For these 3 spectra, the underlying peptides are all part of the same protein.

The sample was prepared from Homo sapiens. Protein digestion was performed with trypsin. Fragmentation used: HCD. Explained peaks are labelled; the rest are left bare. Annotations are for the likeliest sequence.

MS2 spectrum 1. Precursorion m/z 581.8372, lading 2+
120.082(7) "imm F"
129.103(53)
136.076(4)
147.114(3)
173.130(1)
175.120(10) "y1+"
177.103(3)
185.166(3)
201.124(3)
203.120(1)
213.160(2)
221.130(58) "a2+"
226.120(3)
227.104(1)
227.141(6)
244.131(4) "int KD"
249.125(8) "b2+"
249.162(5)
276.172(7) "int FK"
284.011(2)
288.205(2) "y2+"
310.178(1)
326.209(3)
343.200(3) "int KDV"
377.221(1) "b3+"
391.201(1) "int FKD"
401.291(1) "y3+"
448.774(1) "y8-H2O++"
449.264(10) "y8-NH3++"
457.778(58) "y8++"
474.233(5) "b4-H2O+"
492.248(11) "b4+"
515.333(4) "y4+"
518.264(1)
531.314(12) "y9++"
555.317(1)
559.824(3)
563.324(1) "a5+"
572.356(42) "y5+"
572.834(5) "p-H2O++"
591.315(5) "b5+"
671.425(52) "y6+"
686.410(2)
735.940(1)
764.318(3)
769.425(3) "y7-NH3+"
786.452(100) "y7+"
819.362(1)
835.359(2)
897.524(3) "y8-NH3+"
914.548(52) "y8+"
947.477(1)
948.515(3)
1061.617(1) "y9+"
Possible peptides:
  TFKDVGNLLR (prob. 99%)

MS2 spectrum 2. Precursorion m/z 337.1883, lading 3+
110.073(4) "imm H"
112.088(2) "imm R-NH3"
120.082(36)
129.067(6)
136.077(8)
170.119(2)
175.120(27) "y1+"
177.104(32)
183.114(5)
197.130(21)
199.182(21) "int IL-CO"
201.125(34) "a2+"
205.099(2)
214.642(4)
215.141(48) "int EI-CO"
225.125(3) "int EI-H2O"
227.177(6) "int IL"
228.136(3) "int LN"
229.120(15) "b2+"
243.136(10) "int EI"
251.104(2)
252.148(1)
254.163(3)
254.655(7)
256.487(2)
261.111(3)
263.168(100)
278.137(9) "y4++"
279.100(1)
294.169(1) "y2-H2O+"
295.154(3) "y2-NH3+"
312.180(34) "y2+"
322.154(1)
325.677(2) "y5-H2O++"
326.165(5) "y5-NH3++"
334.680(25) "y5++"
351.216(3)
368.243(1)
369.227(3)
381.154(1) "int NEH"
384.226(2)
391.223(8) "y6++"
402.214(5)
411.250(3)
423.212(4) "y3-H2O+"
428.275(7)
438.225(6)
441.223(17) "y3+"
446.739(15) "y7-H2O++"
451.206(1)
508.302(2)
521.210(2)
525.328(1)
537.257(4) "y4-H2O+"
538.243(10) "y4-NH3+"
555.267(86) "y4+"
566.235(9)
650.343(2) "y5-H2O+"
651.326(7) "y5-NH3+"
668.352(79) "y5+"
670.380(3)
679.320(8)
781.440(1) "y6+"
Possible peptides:
  VEILNEHR (prob. 98%)

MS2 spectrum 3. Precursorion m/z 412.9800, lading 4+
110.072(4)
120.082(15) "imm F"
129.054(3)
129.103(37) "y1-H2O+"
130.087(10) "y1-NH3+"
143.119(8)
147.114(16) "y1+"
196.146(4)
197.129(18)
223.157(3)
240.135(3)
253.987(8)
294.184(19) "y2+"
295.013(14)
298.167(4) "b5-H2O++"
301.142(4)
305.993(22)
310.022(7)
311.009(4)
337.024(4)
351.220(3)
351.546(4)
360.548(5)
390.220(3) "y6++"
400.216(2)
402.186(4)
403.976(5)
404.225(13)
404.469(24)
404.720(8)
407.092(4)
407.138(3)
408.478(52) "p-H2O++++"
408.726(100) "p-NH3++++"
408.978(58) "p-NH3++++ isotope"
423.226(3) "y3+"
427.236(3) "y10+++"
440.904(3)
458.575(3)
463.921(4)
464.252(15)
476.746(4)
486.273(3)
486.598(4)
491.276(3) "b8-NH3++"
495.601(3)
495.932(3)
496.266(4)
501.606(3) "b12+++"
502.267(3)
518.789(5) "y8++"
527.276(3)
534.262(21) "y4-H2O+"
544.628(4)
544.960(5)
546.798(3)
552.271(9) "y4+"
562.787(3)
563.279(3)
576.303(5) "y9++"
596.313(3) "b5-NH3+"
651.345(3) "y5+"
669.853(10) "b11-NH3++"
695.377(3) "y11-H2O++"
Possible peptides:
  QLQKDKEKVEEFK (prob. 99%)

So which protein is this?
Structural maintenance of chromosomes protein 4 (SMC4, Q9NTJ3).

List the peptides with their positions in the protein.
TFKDVGNLLR (205-214), VEILNEHR (274-281), QLQKDKEKVEEFK (417-429).

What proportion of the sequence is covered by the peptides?
The sequence coverage is 31 of 1288 residues, equal to 2%.